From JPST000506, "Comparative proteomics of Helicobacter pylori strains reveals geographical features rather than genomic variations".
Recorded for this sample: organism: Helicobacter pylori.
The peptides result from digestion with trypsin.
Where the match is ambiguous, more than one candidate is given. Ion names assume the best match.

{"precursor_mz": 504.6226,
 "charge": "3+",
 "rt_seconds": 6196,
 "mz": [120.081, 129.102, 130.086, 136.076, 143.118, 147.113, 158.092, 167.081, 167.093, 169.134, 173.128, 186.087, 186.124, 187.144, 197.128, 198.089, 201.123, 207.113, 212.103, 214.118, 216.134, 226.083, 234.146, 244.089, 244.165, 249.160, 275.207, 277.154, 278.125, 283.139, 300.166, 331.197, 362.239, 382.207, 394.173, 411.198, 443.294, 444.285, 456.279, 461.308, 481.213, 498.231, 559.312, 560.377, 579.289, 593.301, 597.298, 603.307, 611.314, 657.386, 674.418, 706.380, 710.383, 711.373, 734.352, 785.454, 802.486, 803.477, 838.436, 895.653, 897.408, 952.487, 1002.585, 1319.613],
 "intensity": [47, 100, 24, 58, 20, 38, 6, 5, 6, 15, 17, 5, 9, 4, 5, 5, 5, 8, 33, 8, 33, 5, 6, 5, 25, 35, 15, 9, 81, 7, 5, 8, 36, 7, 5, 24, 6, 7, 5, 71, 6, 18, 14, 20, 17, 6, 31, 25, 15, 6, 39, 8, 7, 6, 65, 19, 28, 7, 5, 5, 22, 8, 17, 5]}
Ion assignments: y(1) = 147.11, y(2) = 275.21, y(3) = 362.24, y(4) = 461.31, y(5) = 560.38, y(6) = 674.42, y(9) = 1002.59, b(2) = 197.13, b(4) = 382.21, b(6) = 597.30, b(7) = 710.38, b(8) = 838.44, b(9) = 952.49, y(1)-H2O = 129.10, y(1)-NH3 = 130.09, y(4)-H2O = 443.29, y(4)-NH3 = 444.29, y(6)-NH3 = 657.39, y(7)-NH3 = 785.45, b(6)-H2O = 579.29, a(2) = 169.13, PNA internal = 283.14, PNAQ internal = 411.20, PNAQS internal = 498.23, PNAQSL internal = 611.31
Peptide: VPNAQSLQNVVSKK
Reliability: 0.99
Competing matches: nothing close
Precursor mass error: -0.5 ppm
Share of listed intensity explained: 46%
Bonds covered: 11 of 13
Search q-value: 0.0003
Precursor neutral mass: 1510.846 Da